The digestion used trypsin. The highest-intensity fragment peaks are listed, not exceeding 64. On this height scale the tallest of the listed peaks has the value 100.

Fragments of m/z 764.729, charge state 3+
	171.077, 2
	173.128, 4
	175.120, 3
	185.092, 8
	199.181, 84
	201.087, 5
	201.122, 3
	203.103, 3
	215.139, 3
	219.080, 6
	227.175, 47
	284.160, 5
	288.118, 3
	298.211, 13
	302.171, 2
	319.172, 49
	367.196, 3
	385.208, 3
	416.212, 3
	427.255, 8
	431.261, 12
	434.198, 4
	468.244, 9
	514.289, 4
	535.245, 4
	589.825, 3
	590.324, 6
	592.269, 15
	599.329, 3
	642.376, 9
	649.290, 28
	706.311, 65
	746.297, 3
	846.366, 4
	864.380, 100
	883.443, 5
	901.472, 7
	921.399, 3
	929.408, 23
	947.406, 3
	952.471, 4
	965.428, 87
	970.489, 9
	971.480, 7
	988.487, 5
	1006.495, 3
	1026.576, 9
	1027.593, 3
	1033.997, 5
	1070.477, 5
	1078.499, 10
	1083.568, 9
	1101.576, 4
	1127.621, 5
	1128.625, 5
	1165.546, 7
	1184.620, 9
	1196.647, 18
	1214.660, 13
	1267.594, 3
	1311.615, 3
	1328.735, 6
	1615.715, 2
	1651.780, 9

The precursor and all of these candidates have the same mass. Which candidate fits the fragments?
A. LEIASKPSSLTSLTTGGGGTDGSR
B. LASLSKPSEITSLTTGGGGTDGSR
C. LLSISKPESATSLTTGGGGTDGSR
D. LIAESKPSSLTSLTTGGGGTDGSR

Final answer: D, LIAESKPSSLTSLTTGGGGTDGSR.

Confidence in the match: 99%
Fragment ions: int SL-CO 173.128 | y1 175.120 | int PS 185.092 | a2 199.181 | int AE 201.087 | int SL 201.122 | int TT 203.103 | int LT 215.139 | b2 227.175 | int SLT-H2O 284.160 | int AES 288.118 | b3 298.211 | int SLT 302.171 | y3 319.172 | int PSSL 385.208 | int AESK 416.212 | b4 427.255 | y4 434.198 | b5 514.289 | y5 535.245 | y6 592.269 | b12-NH3 2+ 599.329 | b6 642.376 | y7 649.290 | y8 706.311 | y9-NH3 746.297 | y10-H2O 846.366 | y10 864.380 | y11-H2O 947.406 | y11 965.428 | b10 1026.576 | y12 1078.499 | b11 1127.621 | b11 M+1 1128.625 | y13 1165.546 | b12-H2O 1196.647 | b12 1214.660